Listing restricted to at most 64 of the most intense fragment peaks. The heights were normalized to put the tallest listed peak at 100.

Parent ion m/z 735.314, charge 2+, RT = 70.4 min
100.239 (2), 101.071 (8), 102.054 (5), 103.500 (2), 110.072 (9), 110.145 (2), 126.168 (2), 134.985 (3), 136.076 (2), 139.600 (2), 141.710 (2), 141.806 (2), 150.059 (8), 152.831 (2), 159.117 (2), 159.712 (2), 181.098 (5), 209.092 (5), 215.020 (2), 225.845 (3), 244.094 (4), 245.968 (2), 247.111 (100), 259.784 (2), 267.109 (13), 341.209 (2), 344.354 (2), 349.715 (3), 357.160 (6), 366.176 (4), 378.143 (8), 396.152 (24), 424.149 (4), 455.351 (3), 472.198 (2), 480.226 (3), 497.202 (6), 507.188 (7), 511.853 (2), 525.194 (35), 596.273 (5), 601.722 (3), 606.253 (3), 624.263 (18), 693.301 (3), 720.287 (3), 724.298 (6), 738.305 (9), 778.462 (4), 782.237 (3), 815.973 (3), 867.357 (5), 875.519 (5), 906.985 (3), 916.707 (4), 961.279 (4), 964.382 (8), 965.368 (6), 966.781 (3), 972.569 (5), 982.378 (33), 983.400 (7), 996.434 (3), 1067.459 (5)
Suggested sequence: EEHEVNEDIQPM, 99%
Mods: none
Formula: C60H92N16O25S
Intensity explained: 67%
Protein match: G-rich sequence factor 1 (GRSF1, Q12849)
Residues: 358-369
Precursor neutral mass: 1468.613 Da
Fragment ions:
imm Q	101.071
a1+	102.054
imm H	110.072
y1+	150.059
int(NE)	244.094
y2+	247.111
int(EH)	267.109
y3-H2O+	357.160
int(HEV)	366.176
b3-H2O+	378.143
b3+	396.152
a4+	497.202
b4-H2O+	507.188
b4+	525.194
b5-H2O+	606.253
b5+	624.263
b6+	738.305
b7+	867.357
b8+	982.378

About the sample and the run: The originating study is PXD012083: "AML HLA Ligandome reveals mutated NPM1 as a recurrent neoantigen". Sample: Homo sapiens. Sample preparation did not include digestion with a protease. MS2 fragmentation method: HCD.